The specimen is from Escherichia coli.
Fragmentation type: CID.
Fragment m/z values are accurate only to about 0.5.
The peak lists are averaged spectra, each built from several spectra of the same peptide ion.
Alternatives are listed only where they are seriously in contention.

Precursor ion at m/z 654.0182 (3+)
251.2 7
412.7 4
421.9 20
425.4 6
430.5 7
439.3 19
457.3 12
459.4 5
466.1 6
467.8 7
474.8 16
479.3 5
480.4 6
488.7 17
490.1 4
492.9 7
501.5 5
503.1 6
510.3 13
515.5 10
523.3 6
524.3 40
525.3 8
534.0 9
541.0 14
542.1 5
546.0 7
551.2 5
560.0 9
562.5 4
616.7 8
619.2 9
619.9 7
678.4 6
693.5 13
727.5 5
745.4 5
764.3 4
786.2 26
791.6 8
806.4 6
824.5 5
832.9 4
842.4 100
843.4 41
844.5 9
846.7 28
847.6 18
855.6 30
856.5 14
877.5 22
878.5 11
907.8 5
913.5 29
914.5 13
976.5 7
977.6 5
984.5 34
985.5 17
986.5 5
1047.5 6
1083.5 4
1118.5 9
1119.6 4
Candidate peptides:
1. LHQEGIQAVAAPFNVTHK | very strong, 99%
Modified residues: none | Monoisotopic mass: 1959.0326 Da | Explained intensity: 63% | Bond coverage: 10 of 17 | Residues whose order the peaks leave open: E4-I6, F13-K18
Annotated peaks: b2+ = 251.2; y7++ = 421.9; b8++ = 439.3; y8++ = 457.3; b9++ = 488.7; y9++ = 492.9; b10-H2O++ = 515.5; b10++ = 524.3; b11++ = 560.0; y17+++ = 616.7; b6+ = 678.4; y6+ = 745.4; y15++ = 791.6; b7+ = 806.4; y7-H2O+ = 824.5; y7+ = 842.4; y7+ isotope = 843.4; y16++ = 855.6; b8+ = 877.5; b8+ isotope = 878.5; y8+ = 913.5; y8+ isotope = 914.5; b9+ = 976.5; b9+ isotope = 977.6; y9+ = 984.5; y9+ isotope = 985.5; b10+ = 1047.5; y10+ = 1083.5; b11+ = 1118.5; b11+ isotope = 1119.6